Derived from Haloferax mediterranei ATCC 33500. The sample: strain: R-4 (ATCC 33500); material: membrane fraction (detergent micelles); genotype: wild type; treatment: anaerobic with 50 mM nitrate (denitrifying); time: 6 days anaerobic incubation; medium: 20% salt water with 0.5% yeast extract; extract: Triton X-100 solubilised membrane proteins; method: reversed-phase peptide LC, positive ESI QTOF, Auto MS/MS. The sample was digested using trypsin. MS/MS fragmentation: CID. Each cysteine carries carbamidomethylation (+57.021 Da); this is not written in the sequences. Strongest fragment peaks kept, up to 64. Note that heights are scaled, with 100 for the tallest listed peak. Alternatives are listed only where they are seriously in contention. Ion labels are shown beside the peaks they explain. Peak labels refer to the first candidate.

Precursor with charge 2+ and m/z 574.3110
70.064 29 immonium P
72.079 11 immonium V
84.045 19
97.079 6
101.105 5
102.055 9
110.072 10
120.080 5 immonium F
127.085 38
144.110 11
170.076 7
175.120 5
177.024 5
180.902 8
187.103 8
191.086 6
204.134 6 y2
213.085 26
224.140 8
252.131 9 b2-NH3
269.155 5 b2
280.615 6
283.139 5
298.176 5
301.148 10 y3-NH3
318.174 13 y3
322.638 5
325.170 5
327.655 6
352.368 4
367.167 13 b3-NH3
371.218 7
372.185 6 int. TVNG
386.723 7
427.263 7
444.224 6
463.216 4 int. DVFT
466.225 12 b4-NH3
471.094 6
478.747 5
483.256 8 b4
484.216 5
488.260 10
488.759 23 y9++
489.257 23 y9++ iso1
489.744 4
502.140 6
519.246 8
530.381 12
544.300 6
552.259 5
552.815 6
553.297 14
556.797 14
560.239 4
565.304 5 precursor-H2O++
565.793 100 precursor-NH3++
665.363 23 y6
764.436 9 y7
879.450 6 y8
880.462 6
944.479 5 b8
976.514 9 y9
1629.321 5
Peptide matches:
* K(+43.01)PDVFTVNGK: 50%
* (+43.01)-KPDVFTVNGK: 40%
Positional isomers that this scan does not fully resolve.
Source protein: Membrane protein (aniA, I3R6M2)
Location: 245-254